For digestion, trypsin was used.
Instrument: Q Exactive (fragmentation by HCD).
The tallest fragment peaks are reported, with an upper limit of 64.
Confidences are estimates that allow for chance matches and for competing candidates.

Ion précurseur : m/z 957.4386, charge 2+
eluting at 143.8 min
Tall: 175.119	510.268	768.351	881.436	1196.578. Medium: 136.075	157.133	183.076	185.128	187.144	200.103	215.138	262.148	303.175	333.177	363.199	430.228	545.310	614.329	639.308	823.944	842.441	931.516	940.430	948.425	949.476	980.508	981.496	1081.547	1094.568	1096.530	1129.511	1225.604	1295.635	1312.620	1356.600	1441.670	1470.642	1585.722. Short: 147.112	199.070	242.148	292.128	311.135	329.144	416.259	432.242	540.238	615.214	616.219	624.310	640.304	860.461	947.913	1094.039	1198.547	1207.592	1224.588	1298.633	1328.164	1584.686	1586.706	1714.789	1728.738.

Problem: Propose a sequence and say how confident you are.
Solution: AQEGSESMYASIDLVADK (90%)

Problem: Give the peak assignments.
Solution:
136.075 → imm. Y
147.112 → y1
183.076 → b2-NH3
200.103 → b2
311.135 → b3-H2O
329.144 → b3
333.177 → y3
432.242 → y4
842.441 → y8-H2O
860.461 → y8
931.516 → y9
948.425 → precursor-H2O²⁺
1094.568 → y10
1207.592 → y11-H2O
1225.604 → y11
1295.635 → y12-NH3
1312.620 → y12
1441.670 → y13
1585.722 → y15
1714.789 → y16

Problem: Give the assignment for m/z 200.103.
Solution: That peak, m/z 200.103, is b2: the first 2 residues (AQ), charge 1+.

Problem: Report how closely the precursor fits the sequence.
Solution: Error in ppm: -5.1 (calculated m/z 957.4435).